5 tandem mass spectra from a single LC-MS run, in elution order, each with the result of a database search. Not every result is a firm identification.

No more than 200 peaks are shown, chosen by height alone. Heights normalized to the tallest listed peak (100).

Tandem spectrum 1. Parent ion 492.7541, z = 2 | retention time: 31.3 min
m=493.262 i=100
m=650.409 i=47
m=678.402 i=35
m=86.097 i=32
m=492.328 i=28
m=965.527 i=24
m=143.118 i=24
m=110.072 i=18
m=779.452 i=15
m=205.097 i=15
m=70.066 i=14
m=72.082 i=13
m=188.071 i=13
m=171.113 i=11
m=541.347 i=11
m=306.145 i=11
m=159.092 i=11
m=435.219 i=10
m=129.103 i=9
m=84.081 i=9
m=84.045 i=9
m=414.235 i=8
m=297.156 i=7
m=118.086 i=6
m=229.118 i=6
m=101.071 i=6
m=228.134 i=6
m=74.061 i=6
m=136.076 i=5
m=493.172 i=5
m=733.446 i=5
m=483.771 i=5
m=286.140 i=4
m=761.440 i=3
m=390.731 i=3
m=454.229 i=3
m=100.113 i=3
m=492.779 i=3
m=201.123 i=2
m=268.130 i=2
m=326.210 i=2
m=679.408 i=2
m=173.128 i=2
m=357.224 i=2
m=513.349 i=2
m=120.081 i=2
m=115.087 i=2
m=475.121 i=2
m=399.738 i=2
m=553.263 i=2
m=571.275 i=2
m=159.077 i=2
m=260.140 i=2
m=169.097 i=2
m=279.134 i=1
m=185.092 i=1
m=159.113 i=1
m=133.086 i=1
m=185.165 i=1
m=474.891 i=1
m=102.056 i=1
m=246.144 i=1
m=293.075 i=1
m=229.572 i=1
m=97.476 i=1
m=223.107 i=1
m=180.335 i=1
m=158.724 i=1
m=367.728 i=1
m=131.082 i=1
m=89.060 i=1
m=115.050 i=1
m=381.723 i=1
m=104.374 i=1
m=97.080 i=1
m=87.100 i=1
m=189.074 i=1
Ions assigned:
ion	m/z
y1	118.086
y2	246.144
y4	414.235
b2	171.113
b3	286.140
b6	571.275
y2-H2O	228.134
y2-NH3	229.118
b3-H2O	268.130
b6-H2O	553.263
a2	143.118
int(PAQ)	297.156
int(PSTPA)	454.229
P immonium	70.066
V immonium	72.082
T immonium	74.061
Q-NH3 immonium	84.045
L/I immonium	86.097
Q immonium	101.071
L/I immonium isotope	87.100
Best match: GLDPSTPAQV
Certainty: 90%
Calculated monoisotopic mass: 983.4924 Da | Share of listed intensity explained: 27% | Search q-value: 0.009 | Source protein: Phosphatidate phosphatase LPIN1 (LPIN1, Q14693) | Precursor neutral mass: 983.494 Da

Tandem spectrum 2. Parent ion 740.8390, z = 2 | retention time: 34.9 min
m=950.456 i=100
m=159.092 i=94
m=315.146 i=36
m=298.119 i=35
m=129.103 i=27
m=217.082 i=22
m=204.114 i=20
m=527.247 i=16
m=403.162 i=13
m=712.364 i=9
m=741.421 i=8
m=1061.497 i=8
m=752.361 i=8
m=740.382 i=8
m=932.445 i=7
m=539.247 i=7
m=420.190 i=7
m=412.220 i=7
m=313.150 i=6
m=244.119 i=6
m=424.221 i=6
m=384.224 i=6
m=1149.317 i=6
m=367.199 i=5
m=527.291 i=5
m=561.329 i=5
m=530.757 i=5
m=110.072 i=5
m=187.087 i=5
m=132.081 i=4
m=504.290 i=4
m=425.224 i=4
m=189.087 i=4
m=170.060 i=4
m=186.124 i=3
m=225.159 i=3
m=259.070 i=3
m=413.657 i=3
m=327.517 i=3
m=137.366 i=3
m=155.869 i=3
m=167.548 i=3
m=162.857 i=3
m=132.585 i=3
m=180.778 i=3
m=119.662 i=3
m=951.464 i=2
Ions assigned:
ion	m/z
y3	367.199
y4	424.221
y5	539.247
y7	752.361
y9	950.456
b2	217.082
b3	403.162
y9-H2O	932.445
y10-NH3	1061.497
y10-H2O++	530.757
a2	189.087
int(GK)	186.124
int(PTN)	313.150
int(WQ)	315.146
int(PTNV)	412.220
int(PTNVD)	527.247
W immonium	159.092
y9 isotope	951.464
Best match: SEWQPTNVDGKGY
Certainty: 99%
Calculated monoisotopic mass: 1479.6630 Da | Share of listed intensity explained: 64% | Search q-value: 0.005 | Source protein: Interferon regulatory factor 1 (IRF1, P10914) | Precursor neutral mass: 1479.663 Da

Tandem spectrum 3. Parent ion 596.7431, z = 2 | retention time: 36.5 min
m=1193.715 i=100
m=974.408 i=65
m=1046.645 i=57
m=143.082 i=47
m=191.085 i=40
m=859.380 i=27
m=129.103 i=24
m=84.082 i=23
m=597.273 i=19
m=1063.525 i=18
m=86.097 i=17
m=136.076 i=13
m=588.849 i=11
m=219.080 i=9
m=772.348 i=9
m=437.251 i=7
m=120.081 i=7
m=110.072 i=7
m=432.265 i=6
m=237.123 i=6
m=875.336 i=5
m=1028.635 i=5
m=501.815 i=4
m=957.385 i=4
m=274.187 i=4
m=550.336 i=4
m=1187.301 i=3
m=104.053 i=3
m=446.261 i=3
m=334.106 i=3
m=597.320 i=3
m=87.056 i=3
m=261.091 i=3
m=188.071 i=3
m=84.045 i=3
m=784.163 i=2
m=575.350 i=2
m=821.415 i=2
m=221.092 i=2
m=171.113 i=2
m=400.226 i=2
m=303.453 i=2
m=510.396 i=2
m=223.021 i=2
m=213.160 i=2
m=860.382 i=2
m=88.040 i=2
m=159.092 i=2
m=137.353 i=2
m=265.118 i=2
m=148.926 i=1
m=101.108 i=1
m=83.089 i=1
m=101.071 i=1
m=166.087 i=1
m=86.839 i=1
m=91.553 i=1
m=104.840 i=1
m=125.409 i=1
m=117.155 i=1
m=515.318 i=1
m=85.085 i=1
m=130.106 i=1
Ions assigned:
ion	m/z
y1	166.087
y6	772.348
y7	859.380
y8	974.408
b2	219.080
b3	334.106
y8-NH3	957.385
a2	191.085
E-H2O immonium	84.045
D immonium	88.040
M immonium	104.053
F immonium	120.081
y7 isotope	860.382
Best match: SMDSREAFCF
Certainty: 50%
Competing matches: another sequence or form, probability 50%
Precursor neutral mass: 1191.472 Da

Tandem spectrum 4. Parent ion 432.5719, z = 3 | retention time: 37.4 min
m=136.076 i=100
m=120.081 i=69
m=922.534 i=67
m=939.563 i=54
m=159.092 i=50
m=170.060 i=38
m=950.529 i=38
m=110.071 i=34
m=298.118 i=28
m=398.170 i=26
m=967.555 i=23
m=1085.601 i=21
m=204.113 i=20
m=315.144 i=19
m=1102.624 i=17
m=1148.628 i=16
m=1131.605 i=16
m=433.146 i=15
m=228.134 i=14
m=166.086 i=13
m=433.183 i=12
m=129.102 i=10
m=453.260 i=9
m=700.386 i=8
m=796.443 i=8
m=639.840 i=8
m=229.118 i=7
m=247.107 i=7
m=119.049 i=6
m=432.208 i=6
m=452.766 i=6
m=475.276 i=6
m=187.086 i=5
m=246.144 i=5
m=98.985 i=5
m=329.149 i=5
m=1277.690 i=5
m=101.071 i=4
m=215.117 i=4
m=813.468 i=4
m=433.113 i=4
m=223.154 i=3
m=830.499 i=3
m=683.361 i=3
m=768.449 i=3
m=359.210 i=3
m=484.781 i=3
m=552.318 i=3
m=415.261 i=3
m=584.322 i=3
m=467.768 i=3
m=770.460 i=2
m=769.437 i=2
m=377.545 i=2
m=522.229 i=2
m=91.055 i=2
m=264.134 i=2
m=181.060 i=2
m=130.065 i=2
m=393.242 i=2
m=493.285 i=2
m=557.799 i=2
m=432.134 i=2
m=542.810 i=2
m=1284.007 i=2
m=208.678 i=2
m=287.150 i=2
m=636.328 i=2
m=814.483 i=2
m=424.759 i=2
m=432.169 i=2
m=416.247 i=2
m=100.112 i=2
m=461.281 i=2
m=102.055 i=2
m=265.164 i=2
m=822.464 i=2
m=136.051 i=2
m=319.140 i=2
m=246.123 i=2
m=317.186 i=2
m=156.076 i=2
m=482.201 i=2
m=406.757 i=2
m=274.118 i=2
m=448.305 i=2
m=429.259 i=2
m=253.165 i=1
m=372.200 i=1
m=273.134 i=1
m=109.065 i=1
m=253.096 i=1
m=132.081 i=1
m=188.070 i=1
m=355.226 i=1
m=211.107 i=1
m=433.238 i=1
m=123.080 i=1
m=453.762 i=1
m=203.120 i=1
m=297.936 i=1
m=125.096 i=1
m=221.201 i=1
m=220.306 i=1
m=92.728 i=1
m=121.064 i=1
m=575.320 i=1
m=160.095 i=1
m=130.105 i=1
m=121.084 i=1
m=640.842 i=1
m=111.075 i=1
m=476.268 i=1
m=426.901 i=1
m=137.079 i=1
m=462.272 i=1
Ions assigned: no assignments
Best match: unknown
Precursor neutral mass: 1294.694 Da

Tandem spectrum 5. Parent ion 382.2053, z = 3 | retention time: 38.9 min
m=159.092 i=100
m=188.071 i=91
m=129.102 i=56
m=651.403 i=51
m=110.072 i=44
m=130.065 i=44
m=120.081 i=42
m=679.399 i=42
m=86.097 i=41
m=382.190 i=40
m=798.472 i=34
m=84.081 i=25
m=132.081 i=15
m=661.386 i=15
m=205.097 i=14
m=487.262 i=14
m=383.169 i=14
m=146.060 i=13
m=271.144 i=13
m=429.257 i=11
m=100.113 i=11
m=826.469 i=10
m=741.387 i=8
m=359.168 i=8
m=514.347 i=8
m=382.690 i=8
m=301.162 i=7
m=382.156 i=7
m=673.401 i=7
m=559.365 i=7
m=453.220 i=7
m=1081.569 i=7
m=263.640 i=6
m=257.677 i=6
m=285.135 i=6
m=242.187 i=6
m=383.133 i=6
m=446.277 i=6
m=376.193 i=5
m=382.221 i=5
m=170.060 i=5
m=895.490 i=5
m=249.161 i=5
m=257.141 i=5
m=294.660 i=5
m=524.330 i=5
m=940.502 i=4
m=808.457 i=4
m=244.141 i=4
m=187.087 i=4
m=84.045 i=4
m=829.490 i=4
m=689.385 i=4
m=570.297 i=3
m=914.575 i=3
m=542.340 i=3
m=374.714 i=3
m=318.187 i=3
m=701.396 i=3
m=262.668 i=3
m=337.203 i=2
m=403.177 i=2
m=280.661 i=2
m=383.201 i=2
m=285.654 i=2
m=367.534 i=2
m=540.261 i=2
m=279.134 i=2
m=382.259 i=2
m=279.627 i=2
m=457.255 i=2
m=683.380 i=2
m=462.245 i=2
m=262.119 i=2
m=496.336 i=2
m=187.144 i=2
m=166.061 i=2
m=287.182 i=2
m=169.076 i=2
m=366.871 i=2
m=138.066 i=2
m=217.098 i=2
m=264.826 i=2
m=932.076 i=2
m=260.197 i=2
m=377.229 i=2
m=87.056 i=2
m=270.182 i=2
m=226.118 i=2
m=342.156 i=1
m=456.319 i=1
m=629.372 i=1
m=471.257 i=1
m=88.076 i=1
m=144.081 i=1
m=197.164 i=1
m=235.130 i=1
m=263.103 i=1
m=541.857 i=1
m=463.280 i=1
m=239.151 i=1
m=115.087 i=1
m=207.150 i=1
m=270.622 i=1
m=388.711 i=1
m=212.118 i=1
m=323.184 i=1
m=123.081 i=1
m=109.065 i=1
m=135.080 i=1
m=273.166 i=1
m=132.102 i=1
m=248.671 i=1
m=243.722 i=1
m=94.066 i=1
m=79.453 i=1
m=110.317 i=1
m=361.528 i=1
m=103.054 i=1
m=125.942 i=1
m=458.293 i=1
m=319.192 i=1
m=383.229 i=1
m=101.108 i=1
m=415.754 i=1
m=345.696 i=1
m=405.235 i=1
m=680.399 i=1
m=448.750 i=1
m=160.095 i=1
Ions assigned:
ion	m/z
y1	205.097
b3	301.162
b4	429.257
b5	542.340
b6	679.399
b7	826.469
y1-H2O	187.087
b5-H2O	524.330
b5-H2O++	262.668
b6-H2O	661.386
b7-H2O	808.457
b8-NH3++	462.245
a3	273.166
a5	514.347
a6	651.403
a7	798.472
K-NH3 immonium	84.081
L/I immonium	86.097
N immonium	87.056
K immonium	101.108
H immonium	110.072
F immonium	120.081
W immonium	159.092
W immonium isotope	160.095
b6 isotope	680.399
Best match: GSRKIHFNW
Certainty: 95%
Calculated monoisotopic mass: 1143.5938 Da | Share of listed intensity explained: 45% | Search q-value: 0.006 | Source protein: Integrin beta-4 (ITGB4, P16144) | Precursor neutral mass: 1143.594 Da
Probably co-isolated: SRDKTIKLW/3 at m/z 382.89, with b2 244.141, b3 359.168, y3 446.277, b4 487.262, b6 701.396, b7 829.490

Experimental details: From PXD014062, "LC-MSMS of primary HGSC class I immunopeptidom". The biological material was derived from Homo sapiens. Survey of the MHC class I immunopeptidome of primary high-grade serous ovarian cancer tumors to find tumor-specific antigens, including those from non-exonic and aberrantly expressed sequences. Each tumor was analysed separately, with some tumors injected twice; there are no treatment or control groups. Conditions of this sample: material: ovarian tumor tissue; clinical group: high-grade serous ovarian carcinoma; extract: MHC class I immunoprecipitated peptides (W6/32). Keep in mind that nobody digested this sample with a protease before measuring it. These spectra were measured on Q Exactive HF.